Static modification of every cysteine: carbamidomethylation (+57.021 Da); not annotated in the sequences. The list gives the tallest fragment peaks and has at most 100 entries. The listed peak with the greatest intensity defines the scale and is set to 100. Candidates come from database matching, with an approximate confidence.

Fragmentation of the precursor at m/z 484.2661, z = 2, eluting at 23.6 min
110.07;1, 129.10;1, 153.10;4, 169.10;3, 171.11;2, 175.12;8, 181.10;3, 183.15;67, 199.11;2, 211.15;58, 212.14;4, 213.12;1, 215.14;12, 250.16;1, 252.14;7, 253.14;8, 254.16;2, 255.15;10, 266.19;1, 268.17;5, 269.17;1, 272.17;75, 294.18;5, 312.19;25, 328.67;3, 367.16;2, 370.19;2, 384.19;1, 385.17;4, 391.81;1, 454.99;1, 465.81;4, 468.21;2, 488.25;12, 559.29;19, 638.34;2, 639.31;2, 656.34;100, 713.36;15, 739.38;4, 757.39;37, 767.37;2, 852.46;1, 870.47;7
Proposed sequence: PLTPASEPR [secure]
Mods: none; Formula: C42H70N12O14; Calculated mass: 966.5134 Da; Precursor mass error: +4.3 ppm; Bond coverage: 7 of 8; Protein: Steryl-sulfatase (STS, P08842); Position in protein: 514-522; Organism: Homo sapiens; Measured neutral mass: 966.518 Da; Stretches of unproven order: S6-E7
Fragment ions:
m/z 175.12: y1 +R
m/z 272.17: y2 +P
m/z 488.25: y4 +SE
m/z 559.29: y5 +A
m/z 656.34: y6 +P
m/z 328.67: y6^2
m/z 757.39: y7 +T
m/z 870.47: y8 +L
m/z 211.15: b2 +PL
m/z 312.19: b3 +T
m/z 254.16: y2-H2O
m/z 255.15: y2-NH3
m/z 384.19: y3-NH3
m/z 639.31: y6-NH3
m/z 739.38: y7-H2O
m/z 370.19: y7-H2O^2
m/z 852.46: y8-H2O
m/z 294.18: b3-H2O
m/z 183.15: a2
m/z 169.10: internal PA
m/z 171.11: internal TP-CO
m/z 181.10: internal TP-H2O
m/z 199.11: internal TP
m/z 215.14: internal LT
m/z 385.17: internal PASE

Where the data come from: The sample was obtained from Homo sapiens. Peptides were fragmented with HCD.